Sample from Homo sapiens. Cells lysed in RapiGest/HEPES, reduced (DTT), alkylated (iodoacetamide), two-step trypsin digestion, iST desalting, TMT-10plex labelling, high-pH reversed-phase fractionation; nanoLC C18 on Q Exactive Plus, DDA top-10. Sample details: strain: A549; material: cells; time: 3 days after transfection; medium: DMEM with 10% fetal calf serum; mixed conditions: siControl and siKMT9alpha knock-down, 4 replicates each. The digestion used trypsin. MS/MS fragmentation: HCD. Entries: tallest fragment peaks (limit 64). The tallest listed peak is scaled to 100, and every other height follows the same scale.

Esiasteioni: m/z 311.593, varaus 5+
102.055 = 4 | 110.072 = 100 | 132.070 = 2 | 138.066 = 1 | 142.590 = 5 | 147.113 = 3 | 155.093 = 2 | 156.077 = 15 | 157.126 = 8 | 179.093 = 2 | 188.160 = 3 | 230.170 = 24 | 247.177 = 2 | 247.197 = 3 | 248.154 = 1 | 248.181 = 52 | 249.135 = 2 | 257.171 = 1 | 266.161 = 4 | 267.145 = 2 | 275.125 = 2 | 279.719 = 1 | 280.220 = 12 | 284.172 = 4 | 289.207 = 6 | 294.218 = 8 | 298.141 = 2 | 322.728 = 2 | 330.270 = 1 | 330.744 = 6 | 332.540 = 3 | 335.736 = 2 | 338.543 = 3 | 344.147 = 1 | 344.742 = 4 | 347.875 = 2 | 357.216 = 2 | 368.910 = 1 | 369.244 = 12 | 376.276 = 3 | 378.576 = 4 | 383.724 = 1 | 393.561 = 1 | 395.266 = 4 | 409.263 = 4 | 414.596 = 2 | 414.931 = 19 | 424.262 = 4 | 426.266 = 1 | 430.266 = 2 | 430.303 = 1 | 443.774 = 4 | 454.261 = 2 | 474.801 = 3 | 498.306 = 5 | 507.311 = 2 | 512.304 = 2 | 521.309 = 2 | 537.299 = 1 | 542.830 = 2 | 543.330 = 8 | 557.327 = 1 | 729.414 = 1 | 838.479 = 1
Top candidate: [TMT6plex]-K[TMT6plex]TESHHK[TMT6plex]
Est. probability: 0.95
Also possible: nothing close
Modified residues: a TMT 6/10/11-plex tag on the N-terminus, a TMT 6/10/11-plex tag on K1 and a TMT 6/10/11-plex tag on K7; Molecular formula: C60[13C]12H119N16[15N]3O18; Calculated monoisotopic mass: 1552.9294 Da; Bonds covered: 5 of 6; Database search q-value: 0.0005; Precursor neutral mass: 1552.929 Da; Stretches of unproven order: S4-H5
Annotated peaks: 102.055 immonium E | 110.072 immonium H | 230.170 cleaved tag | 257.171 y2^2+ | 294.218 b1^2+ | 335.736 b2-18^2+ | 344.742 b2^2+ | 347.875 b5^3+ | 376.276 y1 | 393.561 b6^3+ | 409.263 b3^2+ | 443.774 b4-18^2+ | 512.304 b5-18^2+ | 521.309 b5^2+